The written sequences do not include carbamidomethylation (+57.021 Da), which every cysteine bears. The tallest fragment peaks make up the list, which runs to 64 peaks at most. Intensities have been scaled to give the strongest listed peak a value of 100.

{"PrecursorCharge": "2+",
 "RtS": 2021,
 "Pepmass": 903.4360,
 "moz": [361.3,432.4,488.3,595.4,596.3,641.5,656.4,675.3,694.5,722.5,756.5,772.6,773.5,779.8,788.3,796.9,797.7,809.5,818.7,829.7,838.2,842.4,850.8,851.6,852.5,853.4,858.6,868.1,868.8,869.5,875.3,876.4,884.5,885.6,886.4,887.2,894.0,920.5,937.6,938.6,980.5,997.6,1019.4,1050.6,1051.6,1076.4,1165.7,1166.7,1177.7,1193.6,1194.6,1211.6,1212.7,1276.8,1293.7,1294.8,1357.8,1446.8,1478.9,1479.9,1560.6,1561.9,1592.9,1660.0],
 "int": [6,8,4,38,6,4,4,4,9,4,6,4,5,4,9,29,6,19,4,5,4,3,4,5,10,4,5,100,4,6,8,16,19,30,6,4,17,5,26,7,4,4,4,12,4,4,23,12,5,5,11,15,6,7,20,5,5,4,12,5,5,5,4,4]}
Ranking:
- NVNGQQDIQDVYADVK	0.99
PTMs: none | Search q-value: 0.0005 | Protein's organism: Bacillus subtilis | Precursor neutral mass: 1804.857 Da | Cleavage: one end was not made by the enzyme | Order not shown by the fragments: N1-V2, G4-Q5, D14-V15
Annotation: y5 = 595.4 | y14++ = 796.9 | y8 = 937.6 | y10 = 1165.7 | y11 = 1293.7 | y7 = 809.5 | b11 = 1211.6 | y13 = 1478.9 | y10 iso1 = 1166.7 | y9 = 1050.6 | b11-NH3 = 1194.6 | b8-NH3 = 852.5 | y6 = 694.5 | y4 = 432.4 | y8 iso1 = 938.6 | b8 = 869.5 | b7 = 756.5 | y3 = 361.3 | b11 iso1 = 1212.7 | y5 iso1 = 596.3 | b8-H2O = 851.6 | y11 iso1 = 1294.8 | y13 iso1 = 1479.9 | b11-H2O = 1193.6 | b12-NH3 = 1357.8 | y8-NH3 = 920.5 | b15 = 1660.0 | b9 = 997.6 | y9 iso1 = 1051.6 | y14 = 1592.9 | b8-NH3 iso1 = 853.4 | b9-NH3 = 980.5 | b6 = 641.5

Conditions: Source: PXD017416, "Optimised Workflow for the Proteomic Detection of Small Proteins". The origin of the sample is Bacillus subtilis subsp. subtilis str. 168. The sample: strain: 168 trp+; material: cells (intracellular proteins); extract: Lys-C digest; method: LTQ Orbitrap Elite, CID. Fragmentation was done with CID. Low-resolution MS/MS; allow 0.5 m/z on fragment masses.